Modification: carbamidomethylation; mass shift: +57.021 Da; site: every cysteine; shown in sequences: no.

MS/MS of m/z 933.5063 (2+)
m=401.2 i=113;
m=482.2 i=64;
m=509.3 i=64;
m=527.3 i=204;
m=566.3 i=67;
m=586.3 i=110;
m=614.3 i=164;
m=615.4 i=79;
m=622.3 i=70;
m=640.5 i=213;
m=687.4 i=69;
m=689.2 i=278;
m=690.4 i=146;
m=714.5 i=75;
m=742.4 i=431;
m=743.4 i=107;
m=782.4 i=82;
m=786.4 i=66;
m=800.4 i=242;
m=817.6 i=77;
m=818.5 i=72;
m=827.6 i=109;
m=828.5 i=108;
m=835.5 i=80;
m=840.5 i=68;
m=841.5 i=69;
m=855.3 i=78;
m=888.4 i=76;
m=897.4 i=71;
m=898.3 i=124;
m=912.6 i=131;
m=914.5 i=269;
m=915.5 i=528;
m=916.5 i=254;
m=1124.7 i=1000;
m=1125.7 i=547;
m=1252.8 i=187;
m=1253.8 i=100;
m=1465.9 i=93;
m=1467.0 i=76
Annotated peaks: y3 at 401.2, y4-18 at 482.2, b9^2 at 527.3, a5 at 586.3, b5 at 614.3, b5 13C at 615.4, y6 at 714.5, b6 at 742.4, b6 13C at 743.4, b14^2 at 782.4, y14^2 at 841.5, y8 at 912.6, y10 at 1124.7, y10 13C at 1125.7, y11 at 1252.8, b13 at 1465.9, b13 13C at 1467.0
Ranking:
  LAYEHKPDVVTLVPER - favoured, 70%
  IAYEHKPDVVTLVPER - outside chance, 25%
The sequence fits with Ile and with Leu.
Precursor neutral mass: 1864.998 Da

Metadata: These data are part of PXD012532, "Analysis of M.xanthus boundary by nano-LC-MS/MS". Sample: Myxococcus xanthus DK 1622. Proteolytic enzyme: trypsin. Instrument and fragmentation method: LTQ Orbitrap Velos, CID. The fragment scans are low resolution (about ±0.5 m/z).